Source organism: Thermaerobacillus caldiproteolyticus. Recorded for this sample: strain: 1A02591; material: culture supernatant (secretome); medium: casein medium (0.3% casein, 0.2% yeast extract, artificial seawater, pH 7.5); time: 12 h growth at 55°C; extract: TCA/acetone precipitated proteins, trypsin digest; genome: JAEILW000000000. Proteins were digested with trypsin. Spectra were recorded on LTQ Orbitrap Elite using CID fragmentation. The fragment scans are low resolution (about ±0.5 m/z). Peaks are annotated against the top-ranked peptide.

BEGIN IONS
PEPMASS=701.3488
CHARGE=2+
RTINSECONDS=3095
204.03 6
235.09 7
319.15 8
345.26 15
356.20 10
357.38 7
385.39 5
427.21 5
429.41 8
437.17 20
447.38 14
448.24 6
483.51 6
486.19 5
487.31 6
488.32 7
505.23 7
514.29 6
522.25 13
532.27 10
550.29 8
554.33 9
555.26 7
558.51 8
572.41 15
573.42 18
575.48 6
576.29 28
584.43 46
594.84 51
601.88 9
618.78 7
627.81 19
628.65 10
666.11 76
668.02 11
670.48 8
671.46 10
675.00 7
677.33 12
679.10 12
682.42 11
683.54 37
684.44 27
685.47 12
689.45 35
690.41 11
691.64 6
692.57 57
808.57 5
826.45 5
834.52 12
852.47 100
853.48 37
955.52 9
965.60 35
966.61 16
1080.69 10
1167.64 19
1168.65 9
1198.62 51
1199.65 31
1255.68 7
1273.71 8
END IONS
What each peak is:
204.03 → y2
319.15 → y3
447.38 → y4
576.29 → y5
689.45 → y6
345.26 → y6(2+)
852.47 → y7
965.60 → y8
483.51 → y8(2+)
1080.69 → y9
1167.64 → y10
584.43 → y10(2+)
627.81 → y11(2+)
235.09 → b2
437.17 → b4
550.29 → b5
826.45 → b7
955.52 → b8
1198.62 → b10
1255.68 → b11
429.41 → y4-H2O
671.46 → y6-H2O
834.52 → y7-H2O
575.48 → y10-H2O(2+)
532.27 → b5-H2O
808.57 → b7-H2O
522.25 → a5
692.57 → p-H2O(2+)
690.41 → y6 M+1
853.48 → y7 M+1
966.61 → y8 M+1
1168.65 → y10 M+1
1199.65 → b10 M+1
Top candidate: FSSDIYLEKDGK
How sure: very strong, 99%
Modifications: none; Theoretical neutral mass: 1400.6824 Da; Precursor error: +0.5 ppm; Share of listed intensity explained: 61%; Bond coverage: 11 of 11; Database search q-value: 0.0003; Organism: Thermaerobacillus caldiproteolyticus; Order not shown by the fragments: none